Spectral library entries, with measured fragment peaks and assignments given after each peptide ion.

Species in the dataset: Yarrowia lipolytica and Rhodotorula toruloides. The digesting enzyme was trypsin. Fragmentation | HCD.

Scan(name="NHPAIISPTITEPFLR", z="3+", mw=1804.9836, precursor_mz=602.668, MZ=[120.079, 171.111, 175.118, 178.313, 181.096, 199.107, 217.132, 231.095, 235.081, 252.108, 266.664, 268.128, 282.180, 358.199, 362.206, 367.201, 375.234, 395.224, 420.197, 457.248, 466.251, 479.771, 482.294, 490.258, 499.793, 505.287, 513.790, 515.299, 528.296, 532.323, 533.284, 537.302, 564.313, 573.318, 580.818, 590.991, 596.663, 637.331, 646.367, 661.365, 715.388, 716.381, 733.397, 738.253, 744.408, 752.358, 762.413, 768.940, 809.288, 841.490, 842.493, 875.497, 883.398, 913.488, 922.371, 923.377, 931.498, 976.542, 977.424, 986.532, 1044.583, 1055.588, 1073.597, 1142.620], h=[98, 85, 93, 74, 71, 67, 59, 44, 122, 408, 76, 50, 61, 48, 100, 68, 69, 41, 74, 83, 66, 59, 56, 78, 78, 56, 54, 41, 90, 908, 206, 259, 89, 63, 56, 60, 183, 100, 327, 290, 244, 50, 444, 50, 43, 232, 1000, 59, 199, 58, 116, 323, 141, 319, 84, 93, 273, 187, 58, 96, 69, 133, 149, 70], assignment=["imm F", "PT-28 internal", "y1", "", "PT-18 internal", "PT internal", "", "TE internal", "b2-17", "b2", "y4^2+", "", "PAI internal", "b7-18^2+", "", "b7^2+", "", "", "b4", "b9-18^2+", "b9^2+", "y8-18^2+", "PAIIS internal", "", "", "a5", "b10-18^2+", "y4-17", "y9-18^2+", "y4", "b5", "y9^2+", "b11-18^2+", "b11^2+", "y10^2+", "", "parent-18^3+", "", "b6", "y5", "b7-18", "", "b7", "", "y6-18", "", "y6", "y14-18^2+", "", "", "", "y7", "", "b9-18", "", "", "b9", "y8", "", "", "b10", "y9-18", "y9", "y10-18"])
Estimated probability: 0.99

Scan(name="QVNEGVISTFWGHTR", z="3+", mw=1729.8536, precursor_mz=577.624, MZ=[110.071, 120.080, 129.101, 159.090, 175.118, 183.111, 185.164, 200.138, 210.123, 211.106, 226.080, 228.132, 244.090, 276.166, 284.168, 301.112, 301.184, 325.148, 328.665, 351.167, 400.179, 402.198, 413.223, 430.168, 431.172, 443.715, 452.721, 454.191, 470.243, 489.908, 494.185, 496.238, 510.229, 511.210, 513.261, 552.778, 559.270, 560.258, 571.617, 602.314, 609.296, 610.281, 621.818, 627.304, 630.822, 656.320, 686.335, 691.347, 695.342, 722.373, 740.883, 752.364, 803.387, 807.377, 809.399, 880.439, 892.436, 896.439, 904.434, 912.420, 955.441, 991.463, 1104.546, 1260.624], h=[80, 326, 99, 226, 138, 456, 77, 434, 83, 85, 111, 171, 267, 83, 202, 268, 152, 288, 115, 97, 174, 197, 124, 89, 223, 100, 150, 113, 680, 89, 108, 529, 86, 170, 291, 688, 228, 140, 982, 117, 387, 89, 75, 110, 539, 817, 97, 199, 183, 124, 107, 259, 558, 75, 110, 121, 115, 91, 376, 154, 101, 1000, 447, 91], assignment=["imm H", "imm F", "", "imm W", "y1", "", "", "a2", "b2-18", "b2-17", "NE-18 internal", "b2", "NE internal", "y2", "", "NEG internal", "", "b3-17", "y5^2+", "", "VNEG internal", "y6^2+", "y3", "", "", "y7-18^2+", "y7^2+", "b4-17", "y4", "", "", "y8^2+", "b5-18", "b5-17", "", "y9^2+", "", "", "parent-18^3+", "y10^2+", "b6-18", "b6-17", "y11-18^2+", "b6", "y11^2+", "y5", "y12-18^2+", "", "y12^2+", "b7-18", "", "y13^2+", "y6", "", "", "", "", "", "y7", "", "", "y8", "y9", ""])
Estimated probability: 0.99